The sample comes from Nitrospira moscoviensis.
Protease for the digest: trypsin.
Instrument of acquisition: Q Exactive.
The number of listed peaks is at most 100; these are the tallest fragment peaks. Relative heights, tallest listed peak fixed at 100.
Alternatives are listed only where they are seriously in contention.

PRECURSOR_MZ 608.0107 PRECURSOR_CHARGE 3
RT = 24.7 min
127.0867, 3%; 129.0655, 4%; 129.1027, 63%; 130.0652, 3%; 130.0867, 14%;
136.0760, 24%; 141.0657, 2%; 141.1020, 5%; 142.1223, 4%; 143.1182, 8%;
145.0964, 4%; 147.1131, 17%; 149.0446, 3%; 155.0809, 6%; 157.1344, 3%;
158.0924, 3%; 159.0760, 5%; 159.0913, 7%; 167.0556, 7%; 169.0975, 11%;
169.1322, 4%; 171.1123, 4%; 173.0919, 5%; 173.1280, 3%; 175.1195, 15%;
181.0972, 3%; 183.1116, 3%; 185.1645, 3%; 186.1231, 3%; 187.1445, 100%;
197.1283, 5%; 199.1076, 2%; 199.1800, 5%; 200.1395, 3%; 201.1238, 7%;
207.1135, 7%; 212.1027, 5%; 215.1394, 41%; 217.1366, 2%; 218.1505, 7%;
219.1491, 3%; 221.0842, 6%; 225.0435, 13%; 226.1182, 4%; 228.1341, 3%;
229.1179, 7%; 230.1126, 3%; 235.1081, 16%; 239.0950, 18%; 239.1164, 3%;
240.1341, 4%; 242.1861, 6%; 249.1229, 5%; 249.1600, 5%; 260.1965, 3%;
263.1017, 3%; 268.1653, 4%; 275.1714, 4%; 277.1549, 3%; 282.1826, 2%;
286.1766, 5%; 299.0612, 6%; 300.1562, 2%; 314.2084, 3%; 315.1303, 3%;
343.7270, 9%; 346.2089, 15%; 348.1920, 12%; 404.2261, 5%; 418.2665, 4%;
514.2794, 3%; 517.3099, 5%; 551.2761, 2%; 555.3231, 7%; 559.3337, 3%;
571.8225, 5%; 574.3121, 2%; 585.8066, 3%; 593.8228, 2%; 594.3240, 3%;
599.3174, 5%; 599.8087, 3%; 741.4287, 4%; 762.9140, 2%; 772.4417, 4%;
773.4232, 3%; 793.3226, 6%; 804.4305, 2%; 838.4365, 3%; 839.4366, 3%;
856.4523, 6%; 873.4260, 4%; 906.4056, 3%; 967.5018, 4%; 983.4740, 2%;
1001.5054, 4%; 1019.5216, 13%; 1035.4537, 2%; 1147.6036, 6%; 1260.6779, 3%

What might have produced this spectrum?
TLAYLLKYDSVHGTLK
Posterior probability: 0.99

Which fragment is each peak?
m/z 129.1027: y(1)-H2O
m/z 130.0867: y(1)-NH3
m/z 136.0760: Imm-Y
m/z 147.1131: y(1)
m/z 187.1445: a(2)
m/z 197.1283: b(2)-H2O
m/z 201.1238: y(4)-NH3(2+)
m/z 215.1394: b(2)
m/z 242.1861: y(2)-H2O
m/z 260.1965: y(2)
m/z 268.1653: b(3)-H2O
m/z 286.1766: b(3)
m/z 348.1920: internal LAY
m/z 418.2665: y(4)
m/z 555.3231: y(5)
m/z 574.3121: y(10)(2+)
m/z 741.4287: y(7)
m/z 804.4305: y(14)(2+)
m/z 838.4365: y(8)-H2O
m/z 839.4366: y(8)-NH3
m/z 856.4523: y(8)
m/z 1001.5054: y(9)-H2O
m/z 1019.5216: y(9)
m/z 1147.6036: y(10)
m/z 1260.6779: y(11)